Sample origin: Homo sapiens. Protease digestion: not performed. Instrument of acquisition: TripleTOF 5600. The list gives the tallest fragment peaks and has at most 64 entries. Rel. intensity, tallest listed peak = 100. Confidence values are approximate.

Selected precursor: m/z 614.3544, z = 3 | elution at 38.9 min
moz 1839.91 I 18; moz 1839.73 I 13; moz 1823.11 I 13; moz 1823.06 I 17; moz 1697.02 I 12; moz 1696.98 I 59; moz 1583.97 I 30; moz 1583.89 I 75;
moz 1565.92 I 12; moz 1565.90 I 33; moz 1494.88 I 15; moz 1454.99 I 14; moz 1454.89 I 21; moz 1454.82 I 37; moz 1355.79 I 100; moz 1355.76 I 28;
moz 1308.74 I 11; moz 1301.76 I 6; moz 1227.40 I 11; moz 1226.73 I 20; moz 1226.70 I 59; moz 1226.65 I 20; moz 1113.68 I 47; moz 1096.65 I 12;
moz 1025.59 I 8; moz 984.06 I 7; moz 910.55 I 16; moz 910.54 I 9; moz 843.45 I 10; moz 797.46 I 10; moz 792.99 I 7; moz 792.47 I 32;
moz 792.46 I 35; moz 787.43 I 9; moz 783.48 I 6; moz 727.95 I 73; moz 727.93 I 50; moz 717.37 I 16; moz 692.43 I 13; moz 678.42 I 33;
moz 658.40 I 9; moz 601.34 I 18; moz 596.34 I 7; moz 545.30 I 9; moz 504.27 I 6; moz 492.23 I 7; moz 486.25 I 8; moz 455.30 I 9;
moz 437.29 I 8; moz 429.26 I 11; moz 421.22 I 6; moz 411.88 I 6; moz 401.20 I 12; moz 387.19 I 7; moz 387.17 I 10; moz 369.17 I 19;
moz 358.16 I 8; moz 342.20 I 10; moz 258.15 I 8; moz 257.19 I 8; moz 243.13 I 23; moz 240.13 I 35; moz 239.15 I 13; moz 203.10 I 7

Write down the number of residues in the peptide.
17 residues long.

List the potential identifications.
GSLEVELSVLRLGLREA
Conf.: secure, 99%
Alternatives: none in contention

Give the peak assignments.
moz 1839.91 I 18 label n/a; moz 1839.73 I 13 label n/a; moz 1823.11 I 13 label n/a; moz 1823.06 I 17 label n/a; moz 1697.02 I 12 label n/a; moz 1696.98 I 59 label y15; moz 1583.97 I 30 label n/a; moz 1583.89 I 75 label y14;
moz 1565.92 I 12 label n/a; moz 1565.90 I 33 label y14-18; moz 1494.88 I 15 label n/a; moz 1454.99 I 14 label n/a; moz 1454.89 I 21 label y13; moz 1454.82 I 37 label n/a; moz 1355.79 I 100 label y12; moz 1355.76 I 28 label n/a;
moz 1308.74 I 11 label n/a; moz 1301.76 I 6 label n/a; moz 1227.40 I 11 label n/a; moz 1226.73 I 20 label y11; moz 1226.70 I 59 label n/a; moz 1226.65 I 20 label n/a; moz 1113.68 I 47 label y10; moz 1096.65 I 12 label y10-17;
moz 1025.59 I 8 label n/a; moz 984.06 I 7 label n/a; moz 910.55 I 16 label y8-17; moz 910.54 I 9 label n/a; moz 843.45 I 10 label n/a; moz 797.46 I 10 label y7-17; moz 792.99 I 7 label n/a; moz 792.47 I 32 label n/a;
moz 792.46 I 35 label y14^2; moz 787.43 I 9 label n/a; moz 783.48 I 6 label y14-18^2; moz 727.95 I 73 label y13^2; moz 727.93 I 50 label n/a; moz 717.37 I 16 label n/a; moz 692.43 I 13 label n/a; moz 678.42 I 33 label y12^2;
moz 658.40 I 9 label y6; moz 601.34 I 18 label n/a; moz 596.34 I 7 label n/a; moz 545.30 I 9 label y5; moz 504.27 I 6 label n/a; moz 492.23 I 7 label n/a; moz 486.25 I 8 label b5; moz 455.30 I 9 label y8-18^2;
moz 437.29 I 8 label n/a; moz 429.26 I 11 label n/a; moz 421.22 I 6 label n/a; moz 411.88 I 6 label n/a; moz 401.20 I 12 label n/a; moz 387.19 I 7 label b4; moz 387.17 I 10 label n/a; moz 369.17 I 19 label b4-18;
moz 358.16 I 8 label y3-17; moz 342.20 I 10 label internal LEV; moz 258.15 I 8 label b3; moz 257.19 I 8 label n/a; moz 243.13 I 23 label internal LE; moz 240.13 I 35 label b3-18; moz 239.15 I 13 label n/a; moz 203.10 I 7 label n/a

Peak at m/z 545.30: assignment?
The peak at m/z 545.30 is assigned to y5, which represents the last 5 residues (GLREA), charge 1+.

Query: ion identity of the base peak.
m/z 1355.79: y12, the last 12 residues (ELSVLRLGLREA), charge 1+.